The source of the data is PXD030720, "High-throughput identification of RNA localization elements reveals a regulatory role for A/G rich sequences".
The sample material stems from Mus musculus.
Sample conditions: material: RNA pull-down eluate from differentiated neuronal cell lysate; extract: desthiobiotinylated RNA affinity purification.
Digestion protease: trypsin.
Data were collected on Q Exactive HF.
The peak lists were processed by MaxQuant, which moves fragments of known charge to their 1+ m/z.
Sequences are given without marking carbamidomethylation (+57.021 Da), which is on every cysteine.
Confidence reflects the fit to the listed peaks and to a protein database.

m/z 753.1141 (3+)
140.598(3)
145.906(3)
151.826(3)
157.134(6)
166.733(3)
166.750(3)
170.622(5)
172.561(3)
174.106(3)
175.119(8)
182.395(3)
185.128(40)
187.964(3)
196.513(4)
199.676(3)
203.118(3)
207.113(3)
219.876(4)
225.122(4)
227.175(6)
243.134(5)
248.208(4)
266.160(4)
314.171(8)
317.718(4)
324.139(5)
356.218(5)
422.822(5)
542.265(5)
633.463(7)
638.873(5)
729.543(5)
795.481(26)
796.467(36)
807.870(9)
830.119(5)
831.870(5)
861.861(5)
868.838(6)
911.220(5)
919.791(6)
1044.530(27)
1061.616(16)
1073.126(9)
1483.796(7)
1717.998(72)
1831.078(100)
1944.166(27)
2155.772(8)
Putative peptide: IAELLETVTLIHKPVSLQPR, probable
Error: -0.0 ppm; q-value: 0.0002; Taxon: Mus musculus; Precursor neutral mass: 2256.320 Da
Peak annotations:
mz,ion
175.12,y1
796.47,y7
1061.62,y9
1718.00,y15
1831.08,y16
1944.17,y17
185.13,b2
314.17,b3
157.13,a2
225.12,int(EL-H2O)
227.18,int(LL)
243.13,int(EL)
266.16,int(HK)
356.22,int(ELL)